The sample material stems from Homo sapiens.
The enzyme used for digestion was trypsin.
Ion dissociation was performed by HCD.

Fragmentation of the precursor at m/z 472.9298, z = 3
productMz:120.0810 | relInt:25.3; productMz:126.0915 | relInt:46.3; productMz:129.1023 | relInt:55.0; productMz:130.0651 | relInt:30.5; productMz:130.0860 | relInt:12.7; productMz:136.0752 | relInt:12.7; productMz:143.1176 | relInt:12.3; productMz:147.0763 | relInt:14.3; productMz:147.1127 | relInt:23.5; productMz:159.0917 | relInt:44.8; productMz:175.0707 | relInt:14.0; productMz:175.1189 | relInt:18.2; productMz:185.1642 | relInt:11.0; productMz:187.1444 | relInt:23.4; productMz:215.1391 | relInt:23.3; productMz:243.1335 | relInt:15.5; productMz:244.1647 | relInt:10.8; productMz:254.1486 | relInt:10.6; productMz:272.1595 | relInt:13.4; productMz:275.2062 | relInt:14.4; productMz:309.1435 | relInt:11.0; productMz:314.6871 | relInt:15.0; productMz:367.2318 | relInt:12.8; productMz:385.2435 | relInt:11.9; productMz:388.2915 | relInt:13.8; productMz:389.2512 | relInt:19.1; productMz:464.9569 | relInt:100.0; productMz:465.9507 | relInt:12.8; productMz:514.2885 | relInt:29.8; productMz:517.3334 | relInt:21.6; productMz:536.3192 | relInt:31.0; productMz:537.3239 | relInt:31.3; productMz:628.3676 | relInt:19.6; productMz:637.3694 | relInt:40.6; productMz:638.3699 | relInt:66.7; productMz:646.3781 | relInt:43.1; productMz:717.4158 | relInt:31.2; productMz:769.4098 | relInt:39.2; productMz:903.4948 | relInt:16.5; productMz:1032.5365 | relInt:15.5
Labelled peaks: 147.1127 [y1 +K] | 275.2062 [y2 +K] | 388.2915 [y3 +I] | 517.3334 [y4 +E] | 646.3781 [y5 +E] | 717.4158 [y6 +A] | 903.4948 [y7 +W] | 1032.5365 [y8 +E] | 272.1595 [b2 +[Acetyl]-KT] | 385.2435 [b3 +I] | 514.2885 [b4 +E] | 129.1023 [y1-H2O] | 130.0860 [y1-NH3] | 628.3676 [y5-H2O] | 314.6871 [y5-H2O++] | 254.1486 [b2-H2O] | 367.2318 [b3-H2O] | 143.1176 [a1] | 244.1647 [a2] | 159.0917 [immonium W]
Suggested sequence: [Acetyl]-KTIEWAEEIKK (very high, 99%)
Calculated mass: 1415.7660 Da | Precursor mass error: +1.1 ppm | Cleavages seen: 9 of 10 | Protein's organism: Homo sapiens | Observed mass: 1415.768 Da